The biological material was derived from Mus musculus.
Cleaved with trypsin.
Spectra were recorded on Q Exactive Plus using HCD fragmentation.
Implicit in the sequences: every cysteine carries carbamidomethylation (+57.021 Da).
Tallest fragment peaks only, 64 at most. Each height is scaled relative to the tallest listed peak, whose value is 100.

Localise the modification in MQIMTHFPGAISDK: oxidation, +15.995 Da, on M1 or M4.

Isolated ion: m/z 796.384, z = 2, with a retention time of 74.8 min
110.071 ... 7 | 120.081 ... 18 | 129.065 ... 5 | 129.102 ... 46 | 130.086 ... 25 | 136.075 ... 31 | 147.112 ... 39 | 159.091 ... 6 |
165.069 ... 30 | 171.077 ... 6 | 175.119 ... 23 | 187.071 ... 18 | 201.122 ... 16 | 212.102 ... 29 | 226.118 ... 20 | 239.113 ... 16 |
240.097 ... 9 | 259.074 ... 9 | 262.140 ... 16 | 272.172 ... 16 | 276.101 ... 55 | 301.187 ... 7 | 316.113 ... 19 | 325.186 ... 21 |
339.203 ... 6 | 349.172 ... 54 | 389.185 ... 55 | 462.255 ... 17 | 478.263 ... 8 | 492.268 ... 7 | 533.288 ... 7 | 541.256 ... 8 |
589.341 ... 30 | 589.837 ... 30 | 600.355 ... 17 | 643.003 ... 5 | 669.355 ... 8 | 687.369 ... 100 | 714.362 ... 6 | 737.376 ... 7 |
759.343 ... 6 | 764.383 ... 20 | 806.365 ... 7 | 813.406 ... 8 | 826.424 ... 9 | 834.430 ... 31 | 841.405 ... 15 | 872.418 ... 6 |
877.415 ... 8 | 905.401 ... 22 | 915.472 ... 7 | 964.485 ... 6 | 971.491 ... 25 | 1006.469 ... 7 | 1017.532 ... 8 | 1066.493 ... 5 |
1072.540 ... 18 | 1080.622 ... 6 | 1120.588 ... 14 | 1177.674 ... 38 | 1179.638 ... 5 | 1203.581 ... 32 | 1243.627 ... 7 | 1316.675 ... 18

M[Oxidation]QIMTHFPGAISDK, modified at M1. Ion evidence (b2 at 276.101, b3 at 389.185 and y11 at 1203.581) fits M1, not M4.

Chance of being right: 99%
Peak labels:
687.369: y7
389.185: b3
276.101: b2
349.172: y3
129.102: y1-H2O
147.112: y1
1203.581: y11
834.430: y8
212.102: b2-CH4SO
971.491: y9
130.086: y1-NH3
905.401: b7
325.186: b3-CH4SO
226.118: int. PGA
764.383: precursor-CH4SO^2
120.081: imm F
1316.675: y12
1072.540: y10
462.255: y4
201.122: int. IS
239.113: int. TH
262.140: y2
841.405: b7-CH4SO
259.074: b2-NH3
669.355: y7-H2O
541.256: int. PGAISD
533.288: y5
110.071: imm H
339.203: int. PGAI
129.065: int. GA